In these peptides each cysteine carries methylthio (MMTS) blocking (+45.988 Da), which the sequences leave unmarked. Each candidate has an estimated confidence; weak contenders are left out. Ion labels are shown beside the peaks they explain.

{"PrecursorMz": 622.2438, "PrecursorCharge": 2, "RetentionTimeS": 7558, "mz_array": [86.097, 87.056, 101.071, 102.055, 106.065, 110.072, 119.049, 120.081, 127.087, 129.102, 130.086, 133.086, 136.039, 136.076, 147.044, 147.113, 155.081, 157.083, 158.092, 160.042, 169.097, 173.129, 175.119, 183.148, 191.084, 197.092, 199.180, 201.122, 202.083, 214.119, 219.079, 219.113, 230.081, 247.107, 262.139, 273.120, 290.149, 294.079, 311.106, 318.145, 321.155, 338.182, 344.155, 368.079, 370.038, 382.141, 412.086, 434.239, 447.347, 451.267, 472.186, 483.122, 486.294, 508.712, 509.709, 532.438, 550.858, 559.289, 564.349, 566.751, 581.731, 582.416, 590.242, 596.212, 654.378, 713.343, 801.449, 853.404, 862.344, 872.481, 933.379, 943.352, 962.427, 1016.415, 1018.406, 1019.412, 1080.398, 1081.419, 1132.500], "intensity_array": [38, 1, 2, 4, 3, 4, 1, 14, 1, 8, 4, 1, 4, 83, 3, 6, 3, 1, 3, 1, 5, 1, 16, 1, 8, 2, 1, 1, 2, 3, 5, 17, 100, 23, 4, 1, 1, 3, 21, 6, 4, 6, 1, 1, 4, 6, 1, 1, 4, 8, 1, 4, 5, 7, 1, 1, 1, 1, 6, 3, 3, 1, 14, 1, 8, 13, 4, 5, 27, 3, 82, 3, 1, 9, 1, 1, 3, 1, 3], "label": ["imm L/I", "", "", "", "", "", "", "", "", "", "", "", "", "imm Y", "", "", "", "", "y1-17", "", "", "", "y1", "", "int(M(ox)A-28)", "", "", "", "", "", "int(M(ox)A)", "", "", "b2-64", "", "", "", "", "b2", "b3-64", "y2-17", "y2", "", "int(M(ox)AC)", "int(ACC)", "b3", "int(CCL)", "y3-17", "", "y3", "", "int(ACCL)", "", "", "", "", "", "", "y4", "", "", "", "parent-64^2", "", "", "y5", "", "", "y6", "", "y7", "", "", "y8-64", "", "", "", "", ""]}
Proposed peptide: YM(ox)ACCLLYR
Reliability: 0.99
Formula: C52H82N12O13S5
Mass error: +0.2 ppm
Explained intensity: 59%
Bond coverage: 7 of 8
Neutral mass: 1242.473 Da
Order not shown by the fragments: Y1-M2

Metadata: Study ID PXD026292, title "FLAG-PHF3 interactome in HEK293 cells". Sample from Homo sapiens. Experimental condition: strain: HEK293T; material: cells (anti-FLAG immunoprecipitate); time: 48 h after transfection; extract: glycine eluate, trypsin digest. Proteins were subjected to digestion with trypsin. The instrument was Q Exactive, and the fragmentation method was HCD.